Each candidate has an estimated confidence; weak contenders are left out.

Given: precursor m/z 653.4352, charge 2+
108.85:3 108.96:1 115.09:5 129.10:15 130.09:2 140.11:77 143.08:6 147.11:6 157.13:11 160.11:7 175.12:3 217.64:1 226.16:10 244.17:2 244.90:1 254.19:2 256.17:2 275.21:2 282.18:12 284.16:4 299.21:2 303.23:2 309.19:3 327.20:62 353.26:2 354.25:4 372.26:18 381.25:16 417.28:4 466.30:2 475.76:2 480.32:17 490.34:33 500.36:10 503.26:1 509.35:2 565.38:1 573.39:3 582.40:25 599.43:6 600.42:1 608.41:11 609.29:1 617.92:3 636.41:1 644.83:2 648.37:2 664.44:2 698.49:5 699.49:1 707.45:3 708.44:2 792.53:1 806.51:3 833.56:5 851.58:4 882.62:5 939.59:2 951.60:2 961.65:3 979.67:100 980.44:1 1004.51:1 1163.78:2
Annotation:
mz,ion
147.11,y1
275.21,y2
372.26,y3
500.36,y4
599.43,y5
698.49,y6
882.62,y7
979.67,y8
490.34,y8++
1163.78,y9
582.40,y9++
617.92,y10++
143.08,b2
327.20,b3
707.45,b6
806.51,b7
129.10,y1-H2O
130.09,y1-NH3
354.25,y3-H2O
309.19,b3-H2O
115.09,a2
299.21,a3
226.16,int(KP)
254.19,int(K[Propionyl]P-CO)
256.17,int(AK[Propionyl])
282.18,int(K[Propionyl]P)
381.25,int(PK[Propionyl]V)
466.30,int(K[Propionyl]PK[Propionyl])
480.32,int(PK[Propionyl]VV)
565.38,int(K[Propionyl]PK[Propionyl]V)
608.41,int(PK[Propionyl]VVK)
ID: AAK[Propionyl]PK[Propionyl]VVKPKK [0.90]
Mods: propionylation on K3 and propionylation on K5 | Calculated mass: 1304.8544 Da | Intensity explained: 71% | Backbone bonds with an ion: 10 of 10 | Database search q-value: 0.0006 | Protein: Histone H1.2 (H1-2, P16403) | Position in protein: 197-207 | Protein's organism: Homo sapiens | Neutral mass: 1304.856 Da | Residues the ladder does not order: none

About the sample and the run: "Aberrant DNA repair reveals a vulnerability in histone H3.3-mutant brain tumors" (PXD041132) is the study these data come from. The material is from Homo sapiens. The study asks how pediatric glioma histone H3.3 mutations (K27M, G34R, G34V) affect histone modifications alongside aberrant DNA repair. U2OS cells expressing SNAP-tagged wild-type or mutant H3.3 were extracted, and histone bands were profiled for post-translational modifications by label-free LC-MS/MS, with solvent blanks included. Recorded for this sample: strain: U2OS; material: cells (histone gel bands from total extract). The digesting enzyme was trypsin. These are HCD spectra acquired on Q Exactive HF.